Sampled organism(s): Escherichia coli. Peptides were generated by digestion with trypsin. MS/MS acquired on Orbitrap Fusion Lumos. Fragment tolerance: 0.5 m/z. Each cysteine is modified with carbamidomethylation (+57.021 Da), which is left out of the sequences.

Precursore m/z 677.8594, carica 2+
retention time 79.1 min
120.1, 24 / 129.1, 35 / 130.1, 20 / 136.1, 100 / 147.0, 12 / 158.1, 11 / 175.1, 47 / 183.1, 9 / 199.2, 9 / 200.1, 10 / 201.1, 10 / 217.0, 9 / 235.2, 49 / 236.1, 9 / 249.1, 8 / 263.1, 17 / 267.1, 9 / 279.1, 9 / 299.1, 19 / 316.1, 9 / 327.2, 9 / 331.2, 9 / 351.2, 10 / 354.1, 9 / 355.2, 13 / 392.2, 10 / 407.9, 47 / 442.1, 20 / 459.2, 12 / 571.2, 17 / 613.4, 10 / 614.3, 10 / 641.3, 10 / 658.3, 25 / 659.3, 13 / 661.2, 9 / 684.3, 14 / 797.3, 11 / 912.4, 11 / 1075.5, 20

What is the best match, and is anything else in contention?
{"VYYDLLEQRR": 0.99}

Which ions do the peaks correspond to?
136.1 is imm. Y, 158.1 is y1-NH3, 175.1 is y1, 235.2 is a2, 263.1 is b2, 331.2 is y2, 351.2 is y5^2, 407.9 is y6^2, 459.2 is y3, 571.2 is y4-NH3, 684.3 is y5-NH3, 912.4 is y7-NH3, 1075.5 is y8-NH3

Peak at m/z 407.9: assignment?
m/z 407.9 = y6^2; the last 6 residues (LLEQRR), charge 2+.

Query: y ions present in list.
y1, y2, y3, y5 and y6.

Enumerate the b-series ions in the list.
b2.

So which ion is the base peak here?
m/z 136.1 is labelled imm. Y, which refers to the immonium ion of tyrosine.